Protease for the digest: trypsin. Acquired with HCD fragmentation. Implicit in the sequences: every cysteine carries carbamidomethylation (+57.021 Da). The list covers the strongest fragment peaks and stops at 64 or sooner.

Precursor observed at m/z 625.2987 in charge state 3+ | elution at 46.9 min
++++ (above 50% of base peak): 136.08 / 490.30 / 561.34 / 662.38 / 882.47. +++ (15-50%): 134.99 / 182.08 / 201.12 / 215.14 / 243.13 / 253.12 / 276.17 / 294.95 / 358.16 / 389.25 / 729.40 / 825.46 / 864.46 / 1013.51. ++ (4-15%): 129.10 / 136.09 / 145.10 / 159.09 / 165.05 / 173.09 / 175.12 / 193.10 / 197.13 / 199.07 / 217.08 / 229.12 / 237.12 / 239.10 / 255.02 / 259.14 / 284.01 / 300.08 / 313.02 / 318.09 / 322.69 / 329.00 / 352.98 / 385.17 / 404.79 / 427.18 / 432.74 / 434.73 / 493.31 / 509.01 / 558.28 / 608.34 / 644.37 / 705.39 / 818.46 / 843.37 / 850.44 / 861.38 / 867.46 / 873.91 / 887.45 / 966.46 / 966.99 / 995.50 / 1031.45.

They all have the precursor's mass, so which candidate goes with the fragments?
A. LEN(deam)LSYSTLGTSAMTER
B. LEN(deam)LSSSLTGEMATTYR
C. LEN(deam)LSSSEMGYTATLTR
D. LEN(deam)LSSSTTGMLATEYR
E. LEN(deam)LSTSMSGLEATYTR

Option C. For the b and y ions, the match counts are 4 for A, 4 for B, 13 for C, 4 for D and 5 for E.

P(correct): 99%
Fragment ions: 136.08 [immonium Y], 145.10 [int. TA-CO], 173.09 [int. TA], 175.12 [y_1+], 199.07 [int. SE-H2O], 201.12 [int. LS], 215.14 [a_2+], 217.08 [int. SE], 229.12 [int. N(deam)L], 243.13 [b_2+], 259.14 [y_2-NH3+], 276.17 [y_2+], 322.69 [y_6-H2O++], 358.16 [b_3+], 389.25 [y_3+], 432.74 [y_8-H2O++], 490.30 [y_4+], 558.28 [b_5+], 561.34 [y_5+], 644.37 [y_6-H2O+], 662.38 [y_6+], 825.46 [y_7+], 843.37 [b_8-H2O+], 861.38 [b_8+], 864.46 [y_8-H2O+], 882.47 [y_8+], 995.50 [y_9-H2O+], 1013.51 [y_9+], 1031.45 [b_10-H2O+]